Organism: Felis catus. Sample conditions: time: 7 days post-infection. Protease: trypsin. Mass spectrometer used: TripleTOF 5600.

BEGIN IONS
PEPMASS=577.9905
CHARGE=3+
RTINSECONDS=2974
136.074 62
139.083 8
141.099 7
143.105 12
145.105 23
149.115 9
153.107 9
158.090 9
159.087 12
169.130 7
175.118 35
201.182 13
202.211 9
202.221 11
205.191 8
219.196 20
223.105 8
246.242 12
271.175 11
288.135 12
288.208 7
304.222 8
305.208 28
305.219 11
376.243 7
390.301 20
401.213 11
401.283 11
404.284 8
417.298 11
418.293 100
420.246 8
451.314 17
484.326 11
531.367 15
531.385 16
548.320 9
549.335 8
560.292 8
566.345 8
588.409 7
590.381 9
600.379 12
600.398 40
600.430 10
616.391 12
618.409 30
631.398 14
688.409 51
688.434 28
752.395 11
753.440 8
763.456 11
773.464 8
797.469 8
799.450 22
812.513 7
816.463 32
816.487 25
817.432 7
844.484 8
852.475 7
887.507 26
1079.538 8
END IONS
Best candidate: (+304.21)-IISYAQGFM(+15.99)LLR (prob. 99%)
Calculated monoisotopic mass: 1730.9696 Da | Precursor mass error: -11.5 ppm | Explained intensity: 46% | Bonds covered: 7 of 11 | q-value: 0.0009 | Precursor neutral mass: 1730.950 Da
Fragment matches: imm Y = 136.074 | y1-NH3+ = 158.090 | y1+ = 175.118 | y2-NH3+ = 271.175 | y2+ = 288.208 | a1+ = 390.301 | y3+ = 401.283 | b1+ = 418.293 | b2+ = 531.385 | y4+ = 548.320 | b3-H2O+ = 600.398 | b3+ = 618.409 | y6-CH4SO+ = 688.409 | b4-H2O+ = 763.456 | y7-CH4SO+ = 816.463 | y8-CH4SO+ = 887.507